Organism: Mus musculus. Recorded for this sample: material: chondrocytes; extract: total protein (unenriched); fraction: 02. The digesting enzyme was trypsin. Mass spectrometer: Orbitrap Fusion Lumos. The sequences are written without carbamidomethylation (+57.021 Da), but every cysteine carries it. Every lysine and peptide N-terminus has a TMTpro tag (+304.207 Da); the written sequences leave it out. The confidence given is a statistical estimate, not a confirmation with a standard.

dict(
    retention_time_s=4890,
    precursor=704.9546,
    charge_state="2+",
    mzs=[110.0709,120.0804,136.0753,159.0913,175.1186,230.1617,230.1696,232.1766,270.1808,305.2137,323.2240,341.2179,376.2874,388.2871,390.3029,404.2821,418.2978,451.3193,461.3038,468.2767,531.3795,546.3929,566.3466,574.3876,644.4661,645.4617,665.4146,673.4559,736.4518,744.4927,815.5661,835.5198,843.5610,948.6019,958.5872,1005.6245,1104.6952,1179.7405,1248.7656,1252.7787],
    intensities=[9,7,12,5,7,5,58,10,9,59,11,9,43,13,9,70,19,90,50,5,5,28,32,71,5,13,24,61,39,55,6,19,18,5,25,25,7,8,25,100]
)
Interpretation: VGLVAVDK, probability 60%; or VGIVAVDK, probability 40%
I/L variants: identical fragment masses.
Fragment matches for the leading candidate:
451.3193,y1
566.3466,y2
665.4146,y3
736.4518,y4
835.5198,y5
948.6019,y6
1005.6245,y7
404.2821,b1
461.3038,b2
574.3876,b3
673.4559,b4
744.4927,b5
843.5610,b6
958.5872,b7
376.2874,a1
546.3929,a3
645.4617,a4
815.5661,a6
270.1808,internal-GLV
341.2179,internal-GLVA
305.2137,whole tag